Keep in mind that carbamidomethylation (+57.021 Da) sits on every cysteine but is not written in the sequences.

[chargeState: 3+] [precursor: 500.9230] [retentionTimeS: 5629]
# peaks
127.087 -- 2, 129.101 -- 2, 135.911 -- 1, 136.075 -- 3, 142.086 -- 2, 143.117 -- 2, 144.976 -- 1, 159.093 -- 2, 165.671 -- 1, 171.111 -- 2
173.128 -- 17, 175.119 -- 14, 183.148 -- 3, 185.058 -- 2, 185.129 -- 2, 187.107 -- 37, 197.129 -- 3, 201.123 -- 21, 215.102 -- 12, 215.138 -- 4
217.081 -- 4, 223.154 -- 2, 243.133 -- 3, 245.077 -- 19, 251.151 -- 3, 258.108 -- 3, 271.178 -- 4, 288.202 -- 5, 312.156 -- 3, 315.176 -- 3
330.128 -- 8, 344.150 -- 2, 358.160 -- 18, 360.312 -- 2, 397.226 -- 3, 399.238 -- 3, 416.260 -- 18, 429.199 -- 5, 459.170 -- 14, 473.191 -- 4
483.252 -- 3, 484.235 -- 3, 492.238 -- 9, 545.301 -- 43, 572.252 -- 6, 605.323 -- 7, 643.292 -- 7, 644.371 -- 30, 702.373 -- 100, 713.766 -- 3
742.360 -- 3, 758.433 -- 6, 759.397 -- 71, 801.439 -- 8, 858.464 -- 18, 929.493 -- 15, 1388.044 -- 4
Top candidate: N[+0.9840]VDELAVDVEQLR
Conf.: 98%
Next best: none
Mods: deamidation on N1
Molecular formula: C63H105N17O25
Calculated mass: 1499.7468 Da
Precursor mass error: +0.3 ppm
Matched intensity: 62%
Backbone bonds with an ion: 11 of 12
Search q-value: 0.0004
From protein: Fibrous sheath-interacting protein 2 (g.27574, A0A1B6EJS3)
Protein positions: 517-529
Neutral mass: 1499.747 Da
Order not fixed by the main ion series: N1-V2
Assigned peaks: 143.12 -> internal-AV-CO, 171.11 -> internal-AV, 175.12 -> y1+, 185.13 -> internal-LA, 187.11 -> a2+, 215.10 -> b2+, 215.14 -> internal-EL-CO, 217.08 -> internal-DE-CO, 243.13 -> internal-EL, 245.08 -> internal-DE, 258.11 -> internal-EQ, 271.18 -> y2-NH3+, 288.20 -> y2+, 330.13 -> b3+, 358.16 -> internal-DEL, 399.24 -> y3-NH3+, 416.26 -> y3+, 429.20 -> internal-DELA, 459.17 -> b4+, 545.30 -> y4+, 572.25 -> b5+, 643.29 -> b6+, 644.37 -> y5+, 742.36 -> b7+, 759.40 -> y6+, 858.46 -> y7+, 929.49 -> y8+

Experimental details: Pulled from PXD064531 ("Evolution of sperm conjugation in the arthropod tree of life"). Sample conditions: organism: Cuerna striata; material: spermatostyles (pooled from several males); extract: SDS-PAGE gel slice, in-gel tryptic digest; fraction: gel slice 3. Proteolysis: trypsin. What were the spectra measured on? Orbitrap Fusion Lumos.